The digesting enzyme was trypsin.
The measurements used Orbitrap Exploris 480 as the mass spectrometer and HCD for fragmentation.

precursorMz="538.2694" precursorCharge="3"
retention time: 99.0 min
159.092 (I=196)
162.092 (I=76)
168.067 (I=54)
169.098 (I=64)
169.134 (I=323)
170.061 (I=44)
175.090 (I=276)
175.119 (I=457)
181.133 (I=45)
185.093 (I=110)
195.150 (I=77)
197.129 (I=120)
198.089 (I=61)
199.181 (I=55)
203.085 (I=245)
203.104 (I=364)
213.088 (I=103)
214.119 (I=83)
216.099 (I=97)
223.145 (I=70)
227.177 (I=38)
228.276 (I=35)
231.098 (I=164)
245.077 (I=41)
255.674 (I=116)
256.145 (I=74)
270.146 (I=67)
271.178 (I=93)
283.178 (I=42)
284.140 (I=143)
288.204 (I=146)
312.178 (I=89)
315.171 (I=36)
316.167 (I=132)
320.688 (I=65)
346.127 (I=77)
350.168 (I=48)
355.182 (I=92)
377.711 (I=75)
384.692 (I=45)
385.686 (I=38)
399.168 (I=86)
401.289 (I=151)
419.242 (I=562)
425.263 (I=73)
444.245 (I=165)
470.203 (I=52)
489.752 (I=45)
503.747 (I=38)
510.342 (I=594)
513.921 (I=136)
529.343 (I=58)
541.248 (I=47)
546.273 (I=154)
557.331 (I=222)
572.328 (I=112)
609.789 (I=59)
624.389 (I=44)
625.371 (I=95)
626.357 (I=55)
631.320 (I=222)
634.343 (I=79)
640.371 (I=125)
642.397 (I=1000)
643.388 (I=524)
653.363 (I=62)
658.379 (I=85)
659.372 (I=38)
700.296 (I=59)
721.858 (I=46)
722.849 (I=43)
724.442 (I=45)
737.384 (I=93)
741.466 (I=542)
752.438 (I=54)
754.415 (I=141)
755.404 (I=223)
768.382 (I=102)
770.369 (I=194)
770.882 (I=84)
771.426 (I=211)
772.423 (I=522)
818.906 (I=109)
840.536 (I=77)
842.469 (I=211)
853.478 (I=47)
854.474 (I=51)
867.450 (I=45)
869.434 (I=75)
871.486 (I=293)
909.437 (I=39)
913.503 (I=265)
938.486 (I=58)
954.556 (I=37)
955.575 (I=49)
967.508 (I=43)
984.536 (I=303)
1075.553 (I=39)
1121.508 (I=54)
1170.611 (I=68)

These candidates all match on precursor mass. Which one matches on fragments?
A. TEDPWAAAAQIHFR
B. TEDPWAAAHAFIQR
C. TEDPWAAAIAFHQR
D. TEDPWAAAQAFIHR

Option D: TEDPWAAAQAFIHR.

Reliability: 99%
Assignments:
175.12 y1 +R
312.18 y2 +H
425.26 y3 +I
572.33 y4 +F
771.43 y6 +QA
842.47 y7 +A
913.50 y8 +A
984.54 y9 +A
1170.61 y10 +W
634.34 y11²⁺ +P
231.10 b2 +TE
346.13 b3 +D
700.30 b6 +PWA
377.71 y6-NH3²⁺
967.51 y9-NH3
213.09 b2-H2O
203.10 a2
214.12 internal-AAA
399.17 internal-DPW
470.20 internal-DPWA
159.09 Imm-W
Likely also present: MAIPVPPGFYHAVHPDPFR, charge 4, m/z 537.78; its peaks: b2 203.09, y3 419.24, y5 631.32, y6 768.38, y7 867.45, y8 938.49, y9 1075.55